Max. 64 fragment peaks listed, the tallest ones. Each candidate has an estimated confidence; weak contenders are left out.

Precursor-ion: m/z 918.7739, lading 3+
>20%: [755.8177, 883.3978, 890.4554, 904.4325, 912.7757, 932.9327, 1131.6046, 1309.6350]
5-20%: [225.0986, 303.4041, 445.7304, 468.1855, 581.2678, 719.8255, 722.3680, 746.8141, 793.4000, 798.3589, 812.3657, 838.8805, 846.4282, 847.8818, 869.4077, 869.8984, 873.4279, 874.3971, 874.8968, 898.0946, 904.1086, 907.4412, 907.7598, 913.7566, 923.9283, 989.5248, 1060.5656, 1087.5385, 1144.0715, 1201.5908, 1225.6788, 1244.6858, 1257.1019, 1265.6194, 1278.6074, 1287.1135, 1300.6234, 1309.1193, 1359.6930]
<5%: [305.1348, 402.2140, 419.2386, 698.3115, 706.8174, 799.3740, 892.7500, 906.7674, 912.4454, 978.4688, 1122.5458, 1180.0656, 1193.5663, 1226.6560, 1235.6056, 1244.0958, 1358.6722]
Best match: unassigned
Measured neutral mass: 2753.300 Da

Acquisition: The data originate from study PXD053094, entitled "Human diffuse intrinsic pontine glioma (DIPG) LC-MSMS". The biological material was derived from Homo sapiens. The sample: material: anti-Flag immunoprecipitate from whole-cell lysate; extract: Flag affinity pull-down, SDS-PAGE gel bands. Proteins were subjected to digestion with trypsin. Instrument: Q Exactive HF, HCD.